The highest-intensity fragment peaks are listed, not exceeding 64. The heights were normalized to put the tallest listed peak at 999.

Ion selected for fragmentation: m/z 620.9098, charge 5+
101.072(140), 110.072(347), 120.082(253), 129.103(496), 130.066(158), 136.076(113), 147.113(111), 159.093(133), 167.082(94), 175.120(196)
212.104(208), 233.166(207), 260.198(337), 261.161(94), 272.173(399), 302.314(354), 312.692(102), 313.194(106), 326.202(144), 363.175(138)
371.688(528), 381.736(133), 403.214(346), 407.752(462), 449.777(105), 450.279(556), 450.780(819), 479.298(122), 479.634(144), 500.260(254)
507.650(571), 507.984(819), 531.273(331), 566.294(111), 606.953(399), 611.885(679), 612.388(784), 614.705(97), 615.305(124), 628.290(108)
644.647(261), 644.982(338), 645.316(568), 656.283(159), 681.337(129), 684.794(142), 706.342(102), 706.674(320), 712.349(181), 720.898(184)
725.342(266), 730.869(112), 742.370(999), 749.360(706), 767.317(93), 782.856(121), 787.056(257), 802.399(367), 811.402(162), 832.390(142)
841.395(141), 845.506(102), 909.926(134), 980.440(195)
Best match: ARGSGAPESTHDDSITVHLWQLPNQMPR 90%
Calculated monoisotopic mass: 3099.4945 Da; Mass error: +5.8 ppm; Intensity explained: 45%; Bond coverage: 13 of 27; Order taken from the database: A1-A6, P7-S14, I15-V17
Peak assignments: 101.072 -> imm Q | 110.072 -> imm H | 159.093 -> imm W | 175.120 -> y1 | 212.104 -> internal PN | 272.173 -> y2 | 363.175 -> y6-NH3++ | 371.688 -> y6++ | 403.214 -> y3 | 500.260 -> b6 | 531.273 -> y4 | 606.953 -> b18+++ | 628.290 -> y5-NH3 | 644.647 -> b19+++ | 644.982 -> b19+++ isotope | 645.316 -> y5 | 684.794 -> b14++ | 706.674 -> b20+++ | 725.342 -> y6-NH3 | 742.370 -> y6 | 749.360 -> b21+++ | 782.856 -> b16-H2O++ | 787.056 -> b22+++ | 832.390 -> b17-H2O++ | 841.395 -> b17++ | 909.926 -> b18++

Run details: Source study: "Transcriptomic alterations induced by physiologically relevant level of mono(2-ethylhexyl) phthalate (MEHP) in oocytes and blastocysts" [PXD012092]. Species of origin: Bos taurus. Sample details: material: in vitro matured oocytes (pool of 200). Proteins were subjected to digestion with trypsin. Recorded on Q Exactive.